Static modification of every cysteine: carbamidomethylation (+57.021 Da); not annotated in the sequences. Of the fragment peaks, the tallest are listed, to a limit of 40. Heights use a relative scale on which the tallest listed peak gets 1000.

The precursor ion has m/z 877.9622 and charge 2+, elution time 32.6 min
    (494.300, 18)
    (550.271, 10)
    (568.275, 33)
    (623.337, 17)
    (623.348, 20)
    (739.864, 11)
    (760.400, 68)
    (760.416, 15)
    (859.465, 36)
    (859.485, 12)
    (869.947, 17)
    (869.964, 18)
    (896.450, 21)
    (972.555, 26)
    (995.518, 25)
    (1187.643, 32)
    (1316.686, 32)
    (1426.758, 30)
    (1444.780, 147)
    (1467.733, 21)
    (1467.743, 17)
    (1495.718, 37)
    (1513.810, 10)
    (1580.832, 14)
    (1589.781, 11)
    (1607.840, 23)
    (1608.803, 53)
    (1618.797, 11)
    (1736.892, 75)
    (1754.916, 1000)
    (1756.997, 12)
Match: FYKENTLVHQ(+0.98)SFIK, 0.99
Chemical formula: C83H123N19O23
Monoisotopic mass: 1753.9039 Da
Mass error: +3.4 ppm
Backbone bonds with an ion: 11 of 13
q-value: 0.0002
From protein: Elongation factor Ts (tsf, A0A3M7L7Q4)
Position in protein: 233-246
Taxon: Chryseobacterium nematophagum
Precursor neutral mass: 1753.910 Da
Order not fixed by the main ion series: N5-T6, S11-F12
Fragment ions: {"1754.916": "prec", "1444.780": "y12", "760.400": "y6", "1608.803": "b13", "1495.718": "b12", "859.465": "y7", "568.275": "b4", "1187.643": "y10", "1316.686": "y11", "1426.758": "y12-H2O", "972.555": "y8", "995.518": "b8", "1607.840": "y13", "896.450": "b7", "1467.733": "a12", "494.300": "y4", "623.337": "y5", "550.271": "b4-H2O"}

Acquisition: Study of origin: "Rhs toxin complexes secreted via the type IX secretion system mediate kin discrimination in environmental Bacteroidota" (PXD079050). Derived from Chryseobacterium nematophagum. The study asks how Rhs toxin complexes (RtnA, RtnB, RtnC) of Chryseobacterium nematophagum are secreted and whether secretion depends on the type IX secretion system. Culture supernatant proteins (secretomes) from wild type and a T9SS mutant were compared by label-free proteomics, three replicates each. Sample conditions: material: culture supernatant (secreted proteins); time: overnight culture; extract: TCA precipitation. Cleavage enzyme: trypsin. Acquisition was done on timsTOF HT.